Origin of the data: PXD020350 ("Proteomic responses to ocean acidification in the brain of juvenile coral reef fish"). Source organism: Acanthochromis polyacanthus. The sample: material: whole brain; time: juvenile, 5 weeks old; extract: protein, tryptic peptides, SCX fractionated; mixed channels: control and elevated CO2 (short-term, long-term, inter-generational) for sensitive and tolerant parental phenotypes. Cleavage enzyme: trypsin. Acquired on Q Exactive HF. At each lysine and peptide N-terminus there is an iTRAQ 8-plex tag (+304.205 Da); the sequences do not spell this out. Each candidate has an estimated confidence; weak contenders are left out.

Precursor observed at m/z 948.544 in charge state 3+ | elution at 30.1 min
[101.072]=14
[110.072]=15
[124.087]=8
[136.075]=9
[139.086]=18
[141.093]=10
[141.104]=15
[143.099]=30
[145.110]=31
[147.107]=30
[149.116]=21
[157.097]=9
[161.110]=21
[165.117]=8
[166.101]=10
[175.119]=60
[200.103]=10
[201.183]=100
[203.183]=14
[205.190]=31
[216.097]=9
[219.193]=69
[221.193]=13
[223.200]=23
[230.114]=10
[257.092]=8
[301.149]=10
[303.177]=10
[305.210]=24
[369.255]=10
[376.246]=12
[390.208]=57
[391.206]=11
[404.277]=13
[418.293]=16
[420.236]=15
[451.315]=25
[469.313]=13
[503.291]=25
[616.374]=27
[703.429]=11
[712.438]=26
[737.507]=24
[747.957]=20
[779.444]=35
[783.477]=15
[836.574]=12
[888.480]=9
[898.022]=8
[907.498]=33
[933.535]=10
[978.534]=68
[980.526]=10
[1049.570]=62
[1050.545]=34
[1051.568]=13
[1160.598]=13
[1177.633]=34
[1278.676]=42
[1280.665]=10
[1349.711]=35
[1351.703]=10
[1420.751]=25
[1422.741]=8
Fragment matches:
* 101.072 = imm Q
* 136.075 = imm Y
* 175.119 = y1
* 200.103 = int. QA
* 216.097 = int. SQ
* 230.114 = int. TQ
* 301.149 = int. ATQ
* 303.177 = y2
* 305.210 = whole tag
* 369.255 = b1(2+)
* 390.208 = y3
* 469.313 = b3(2+)
* 503.291 = y4
* 616.374 = y5
* 703.429 = b8-18(2+)
* 712.438 = b8(2+)
* 737.507 = b1
* 747.957 = b9(2+)
* 779.444 = y6
* 783.477 = b10(2+)
* 836.574 = b2
* 898.022 = b12(2+)
* 907.498 = y7
* 933.535 = b13(2+)
* 978.534 = y8
* 1049.570 = y9
* 1160.598 = y10-17
* 1177.633 = y10
* 1278.676 = y11
* 1349.711 = y12
* 1420.751 = y13
Candidates:
#1 KVTITGSQAATQAAQYLISQR | 99%
Monoisotopic mass: 2842.6126 Da
Share of listed intensity explained: 53%
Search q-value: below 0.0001
Order not fixed by the main ion series: I4-Q8